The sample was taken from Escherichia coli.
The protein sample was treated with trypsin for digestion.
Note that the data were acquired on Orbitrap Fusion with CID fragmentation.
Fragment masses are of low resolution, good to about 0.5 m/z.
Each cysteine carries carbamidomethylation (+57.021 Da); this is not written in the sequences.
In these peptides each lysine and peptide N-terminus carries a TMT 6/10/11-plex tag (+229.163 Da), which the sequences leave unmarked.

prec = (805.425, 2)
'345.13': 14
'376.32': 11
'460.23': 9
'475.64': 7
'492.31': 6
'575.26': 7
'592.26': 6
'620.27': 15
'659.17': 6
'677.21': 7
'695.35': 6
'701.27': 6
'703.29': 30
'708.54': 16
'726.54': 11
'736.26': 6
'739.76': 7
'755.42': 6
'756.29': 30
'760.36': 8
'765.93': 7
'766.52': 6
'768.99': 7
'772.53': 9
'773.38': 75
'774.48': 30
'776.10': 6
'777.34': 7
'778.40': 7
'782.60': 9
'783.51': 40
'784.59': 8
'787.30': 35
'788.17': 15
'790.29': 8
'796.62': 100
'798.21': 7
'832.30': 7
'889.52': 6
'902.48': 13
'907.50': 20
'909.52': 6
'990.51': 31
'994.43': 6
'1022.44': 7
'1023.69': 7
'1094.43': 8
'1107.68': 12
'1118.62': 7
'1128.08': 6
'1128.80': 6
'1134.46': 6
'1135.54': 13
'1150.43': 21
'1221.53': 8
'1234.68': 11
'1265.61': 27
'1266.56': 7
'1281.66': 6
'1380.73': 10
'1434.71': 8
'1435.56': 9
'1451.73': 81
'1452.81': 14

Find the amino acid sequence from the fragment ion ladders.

Neutral mass 1608.835 Da (precursor m/z 805.425, 2+).

Reading the y ions from the C-terminus, with water plus a proton (19.018) as the start:
y ion 703.29: +684.27 = a stretch of undetermined residues
y ion 832.30: +129.01 = E
y ion 990.51: +158.21 = perhaps A + S, or G + T (order unknown)
y ion 1118.62: +128.11 = Q
y ion 1265.61: +146.99 = F
MH+ minus the last y ion: 344.23 = D with the terminal +229.16

From the N-terminus, the b series, with one proton (1.007) as its origin:
b1 345.13: +344.12 = D with the terminal +229.16
b2 492.31: +147.18 = F
b3 620.27: +127.96 = Q
b4 677.21: +56.94 = G
b5 778.40: +101.19 = T
b6 907.50: +129.10 = E
b7 994.43: +86.93 = S
b9 1221.53: +227.10 = perhaps A + R, or L/I + N, or Q + V (order unknown)
b11 1435.56: +214.03 = perhaps D + V, or L/I + T (order unknown)
(MH+ - H2O) less the final b ion: 156.27 = R

So far the sequence reads DFQGTES{227.10}{214.03}R, with masses in place of the unread parts.

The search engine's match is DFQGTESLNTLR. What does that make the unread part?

The gap of 227.10 is LN, calculated 227.127.
The gap of 214.03 is TL, calculated 214.132.
Its calculated mass is 1608.831 Da, and the precursor gives 1608.835.

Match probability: 99%
Assigned peaks: {"796.62": "precursor-H2O++", "990.51": "y9", "703.29": "y6", "1265.61": "y11", "907.50": "b6", "620.27": "b3", "345.13": "b1", "1435.56": "b11", "760.36": "b5-H2O", "1221.53": "b9", "1118.62": "y10", "778.40": "b5", "677.21": "b4", "1266.56": "y11 13C", "832.30": "y7", "994.43": "b7", "492.31": "b2", "592.26": "a3", "659.17": "b4-H2O", "889.52": "b6-H2O"}